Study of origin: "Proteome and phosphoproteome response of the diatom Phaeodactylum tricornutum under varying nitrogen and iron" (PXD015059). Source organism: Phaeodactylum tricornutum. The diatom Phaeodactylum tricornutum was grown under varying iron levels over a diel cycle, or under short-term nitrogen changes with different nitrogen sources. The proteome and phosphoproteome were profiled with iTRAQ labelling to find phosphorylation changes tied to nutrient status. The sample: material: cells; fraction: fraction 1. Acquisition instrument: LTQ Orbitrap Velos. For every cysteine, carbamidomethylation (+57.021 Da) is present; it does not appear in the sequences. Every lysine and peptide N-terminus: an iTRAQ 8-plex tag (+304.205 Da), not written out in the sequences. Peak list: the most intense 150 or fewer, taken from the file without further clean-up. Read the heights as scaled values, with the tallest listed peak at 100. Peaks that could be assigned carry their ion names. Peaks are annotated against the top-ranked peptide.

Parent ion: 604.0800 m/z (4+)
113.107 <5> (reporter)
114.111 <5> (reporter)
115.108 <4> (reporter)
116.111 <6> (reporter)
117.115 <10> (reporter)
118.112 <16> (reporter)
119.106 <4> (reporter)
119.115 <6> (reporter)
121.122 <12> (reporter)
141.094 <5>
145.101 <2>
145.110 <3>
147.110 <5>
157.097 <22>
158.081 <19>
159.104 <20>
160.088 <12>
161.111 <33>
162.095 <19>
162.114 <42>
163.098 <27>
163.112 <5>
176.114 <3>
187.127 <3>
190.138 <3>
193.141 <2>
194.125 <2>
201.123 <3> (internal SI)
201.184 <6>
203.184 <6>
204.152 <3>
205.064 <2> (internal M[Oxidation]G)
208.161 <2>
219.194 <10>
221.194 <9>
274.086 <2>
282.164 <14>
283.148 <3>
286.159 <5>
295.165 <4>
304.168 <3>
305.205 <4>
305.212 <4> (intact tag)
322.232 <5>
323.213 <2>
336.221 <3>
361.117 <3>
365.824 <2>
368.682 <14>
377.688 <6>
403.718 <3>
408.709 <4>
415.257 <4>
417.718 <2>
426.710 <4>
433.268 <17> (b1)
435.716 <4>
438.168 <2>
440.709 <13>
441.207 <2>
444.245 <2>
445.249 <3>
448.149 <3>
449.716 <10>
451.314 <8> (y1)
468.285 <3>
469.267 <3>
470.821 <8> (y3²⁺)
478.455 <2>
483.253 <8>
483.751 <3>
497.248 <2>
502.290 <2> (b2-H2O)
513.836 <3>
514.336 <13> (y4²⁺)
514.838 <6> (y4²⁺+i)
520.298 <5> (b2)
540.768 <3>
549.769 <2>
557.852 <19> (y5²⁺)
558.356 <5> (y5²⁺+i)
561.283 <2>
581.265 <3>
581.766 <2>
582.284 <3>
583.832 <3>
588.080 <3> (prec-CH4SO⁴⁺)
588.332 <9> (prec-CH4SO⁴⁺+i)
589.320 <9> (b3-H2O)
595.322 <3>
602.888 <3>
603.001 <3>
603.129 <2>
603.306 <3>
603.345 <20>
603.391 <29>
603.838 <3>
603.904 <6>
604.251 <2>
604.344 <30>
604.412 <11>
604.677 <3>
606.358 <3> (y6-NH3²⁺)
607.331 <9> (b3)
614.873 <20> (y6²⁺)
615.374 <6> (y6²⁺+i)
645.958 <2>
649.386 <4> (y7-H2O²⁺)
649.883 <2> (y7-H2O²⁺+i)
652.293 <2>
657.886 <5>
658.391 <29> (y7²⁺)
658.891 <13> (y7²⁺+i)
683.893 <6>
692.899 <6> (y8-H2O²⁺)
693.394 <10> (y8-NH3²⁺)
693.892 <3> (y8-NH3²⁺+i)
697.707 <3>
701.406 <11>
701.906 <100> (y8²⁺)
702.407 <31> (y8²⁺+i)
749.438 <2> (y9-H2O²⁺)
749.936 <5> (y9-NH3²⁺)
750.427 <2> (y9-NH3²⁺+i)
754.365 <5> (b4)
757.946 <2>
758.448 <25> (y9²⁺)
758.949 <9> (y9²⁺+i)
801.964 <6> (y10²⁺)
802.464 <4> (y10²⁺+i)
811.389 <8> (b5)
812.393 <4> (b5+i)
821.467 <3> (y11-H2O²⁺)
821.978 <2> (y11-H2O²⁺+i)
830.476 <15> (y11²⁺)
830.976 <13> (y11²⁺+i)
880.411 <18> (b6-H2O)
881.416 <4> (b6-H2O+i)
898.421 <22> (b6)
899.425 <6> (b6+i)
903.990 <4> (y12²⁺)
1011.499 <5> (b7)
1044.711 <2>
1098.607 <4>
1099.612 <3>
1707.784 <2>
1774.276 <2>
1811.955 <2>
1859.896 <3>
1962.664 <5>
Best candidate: QSSM[Oxidation]GSISSNSSGKK
Match probability: 0.99
Modified residues: oxidation on M4; Mass error: -5.7 ppm; Explained intensity: 49%; Backbone bonds with an ion: 13 of 14